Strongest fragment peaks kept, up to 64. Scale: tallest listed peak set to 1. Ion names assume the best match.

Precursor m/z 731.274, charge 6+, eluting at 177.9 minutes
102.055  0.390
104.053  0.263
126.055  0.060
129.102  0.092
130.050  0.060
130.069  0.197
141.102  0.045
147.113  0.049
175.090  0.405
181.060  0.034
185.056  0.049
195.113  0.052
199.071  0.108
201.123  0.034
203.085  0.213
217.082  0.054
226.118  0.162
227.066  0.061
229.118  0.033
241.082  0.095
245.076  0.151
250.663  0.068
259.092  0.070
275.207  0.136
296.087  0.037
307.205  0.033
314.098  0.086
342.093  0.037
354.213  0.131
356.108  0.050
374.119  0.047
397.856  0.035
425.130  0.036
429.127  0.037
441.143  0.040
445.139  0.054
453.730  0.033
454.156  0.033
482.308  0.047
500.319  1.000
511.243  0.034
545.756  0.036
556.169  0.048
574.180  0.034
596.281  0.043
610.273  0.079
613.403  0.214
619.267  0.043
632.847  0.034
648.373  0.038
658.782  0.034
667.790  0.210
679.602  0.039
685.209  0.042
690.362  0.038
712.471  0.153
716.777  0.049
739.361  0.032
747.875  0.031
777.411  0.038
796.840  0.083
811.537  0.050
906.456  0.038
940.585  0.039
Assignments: 147.113 is y1 +K, 275.207 is y2 +K, 500.319 is y4 +PQ, 250.663 is y4^2, 613.403 is y5 +I, 307.205 is y5^2, 712.471 is y6 +V, 811.537 is y7 +V, 940.585 is y8 +E, 203.085 is b2 +MA, 129.102 is y1-H2O, 482.308 is y4-H2O, 175.090 is a2, 195.113 is PP internal, 201.123 is EV-CO internal, 217.082 is ED-CO internal, 226.118 is PQ internal, 227.066 is ED-H2O internal, 229.118 is EV internal, 241.082 is EE-H2O internal, 245.076 is ED internal, 259.092 is EE internal, 354.213 is PQK internal, 356.108 is EED-H2O internal, 374.119 is EED internal, 648.373 is PPPKEV internal, 102.055 is imm E, 104.053 is imm M
Suggested sequence: MAPPPKEVEEDS(ph)EDEEMS(ph)EDEEDDS(ph)S(ph)GEEVVIPQKK
Probability: 60%

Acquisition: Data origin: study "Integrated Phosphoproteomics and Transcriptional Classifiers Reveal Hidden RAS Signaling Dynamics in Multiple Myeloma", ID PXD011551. The sample comes from Homo sapiens. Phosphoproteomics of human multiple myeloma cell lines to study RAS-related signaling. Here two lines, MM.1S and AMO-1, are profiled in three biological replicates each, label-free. The sample: health: multiple myeloma; strain: AMO-1; extract: phosphopeptide enrichment (Fe3+-IMAC). Protease for the digest: trypsin. Instrument used: Q Exactive Plus. Fragmentation used: HCD.